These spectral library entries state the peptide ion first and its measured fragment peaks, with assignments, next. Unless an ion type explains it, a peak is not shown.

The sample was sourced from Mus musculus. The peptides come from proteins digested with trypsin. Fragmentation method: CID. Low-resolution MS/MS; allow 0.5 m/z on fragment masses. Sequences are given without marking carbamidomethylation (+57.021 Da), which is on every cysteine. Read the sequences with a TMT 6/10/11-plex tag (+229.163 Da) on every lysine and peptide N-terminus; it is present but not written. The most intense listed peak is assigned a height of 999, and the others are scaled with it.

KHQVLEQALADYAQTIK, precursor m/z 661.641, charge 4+
719.2 Th, 999 b15^3 | 756.9 Th, 596 b16^3 | 643.0 Th, 451 b13^3 | 376.3 Th, 390 y1 | 489.3 Th, 314 y2
685.5 Th, 287 b14^3 | 707.3 Th, 174 b2-17 | 564.8 Th, 174 b11^3 | 619.2 Th, 154 b12^3 | 963.7 Th, 124 b13^2
700.3 Th, 96 y4-18 | 928.2 Th, 95 b12^2 | 590.3 Th, 90 y3 | 377.4 Th, 76 y1 13C | 490.2 Th, 68 y2 13C
771.4 Th, 34 y5-18 | 591.2 Th, 33 y3 13C | 753.5 Th, 30 b9^2 | 701.3 Th, 30 y4-18 13C | 1027.4 Th, 22 b14^2
696.9 Th, 21 b8^2
Probability: 99%